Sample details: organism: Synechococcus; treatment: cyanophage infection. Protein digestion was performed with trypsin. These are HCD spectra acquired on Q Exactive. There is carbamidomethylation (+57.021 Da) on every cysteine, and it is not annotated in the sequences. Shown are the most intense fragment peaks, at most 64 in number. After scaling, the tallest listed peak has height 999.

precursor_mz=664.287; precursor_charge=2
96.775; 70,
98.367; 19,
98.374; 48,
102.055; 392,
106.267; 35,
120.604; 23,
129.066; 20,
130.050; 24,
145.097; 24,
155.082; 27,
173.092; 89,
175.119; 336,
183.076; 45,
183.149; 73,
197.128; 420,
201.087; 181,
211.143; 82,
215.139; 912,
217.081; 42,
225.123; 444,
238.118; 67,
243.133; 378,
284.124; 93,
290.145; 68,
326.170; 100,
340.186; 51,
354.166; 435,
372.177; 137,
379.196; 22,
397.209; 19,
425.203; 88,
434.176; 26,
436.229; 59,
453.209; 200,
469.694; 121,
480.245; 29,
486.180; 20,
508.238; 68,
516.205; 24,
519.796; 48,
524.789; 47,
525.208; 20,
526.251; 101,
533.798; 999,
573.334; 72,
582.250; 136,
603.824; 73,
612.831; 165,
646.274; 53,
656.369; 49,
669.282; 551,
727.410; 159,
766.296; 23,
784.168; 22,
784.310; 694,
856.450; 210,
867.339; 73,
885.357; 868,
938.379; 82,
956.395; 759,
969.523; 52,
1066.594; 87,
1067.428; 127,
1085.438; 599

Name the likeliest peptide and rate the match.
* ELEATDSEYDR [99%]

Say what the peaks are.
215.139: a2, 885.357: y7, 956.395: y8, 784.310: y6, 1085.438: y9, 669.282: y5, 225.123: b2-H2O, 354.166: b3-H2O, 102.055: a1, 243.133: b2, 175.119: y1, 453.209: y3, 201.087: internal EA, 372.177: b3, 582.250: y4, 1067.428: y9-H2O, 469.694: y8-H2O++, 526.251: b5-H2O, 173.092: internal AT, 425.203: b4-H2O, 938.379: y8-H2O, 867.339: y7-H2O, 290.145: y2, 183.076: internal EA-H2O, 217.081: internal TD, 155.082: internal AT-H2O, 434.176: y7-H2O++, 145.097: internal AT-CO, 766.296: y6-H2O

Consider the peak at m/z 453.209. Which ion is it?
m/z 453.209 = y3; the last 3 residues (YDR), charge 1+.

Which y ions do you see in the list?
y1, y2, y3, y4, y5, y6, y7, y8 and y9.